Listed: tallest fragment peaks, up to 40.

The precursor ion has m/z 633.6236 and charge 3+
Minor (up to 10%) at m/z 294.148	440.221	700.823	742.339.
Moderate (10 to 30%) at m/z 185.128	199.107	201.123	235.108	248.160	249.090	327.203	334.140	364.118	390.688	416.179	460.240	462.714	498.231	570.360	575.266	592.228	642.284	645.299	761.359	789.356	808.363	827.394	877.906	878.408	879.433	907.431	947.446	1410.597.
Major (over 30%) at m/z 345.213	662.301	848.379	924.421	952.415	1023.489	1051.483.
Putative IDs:
- GSPERDFYVWSDDPTK - secure, 99%
Mods: none | Formula: C85H119N21O29 | Calculated monoisotopic mass: 1897.8483 Da | Precursor mass error: +0.4 ppm | Share of listed intensity explained: 74% | Bond coverage: 10 of 15 | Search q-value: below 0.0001 | Protein: Maltokinase (treS, Q8KAR7) | Organism: Chlorobaculum tepidum | Stretches of unproven order: G1-S2, P3-D6, T15-K16
Explained peaks:
199.107 → int PT
248.160 → y2
327.203 → y3-H2O
345.213 → y3
416.179 → y7-NH3^2+
460.240 → y4
498.231 → int PERD
575.266 → y5
642.284 → b6
645.299 → int PERDF
662.301 → y6
761.359 → a7
789.356 → b7
808.363 → int PERDFY
848.379 → y7
877.906 → y14^2+
878.408 → y14^2+ isotope
924.421 → a8
947.446 → y8
952.415 → b8
1023.489 → a9
1051.483 → b9

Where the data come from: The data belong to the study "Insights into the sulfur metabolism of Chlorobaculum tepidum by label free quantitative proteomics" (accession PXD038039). Sample: Chlorobaculum tepidum TLS. Conditions of this sample: material: whole cell lysate; time: 40 hours post incubation. The proteins had been digested by trypsin. Peptide fragmentation: HCD.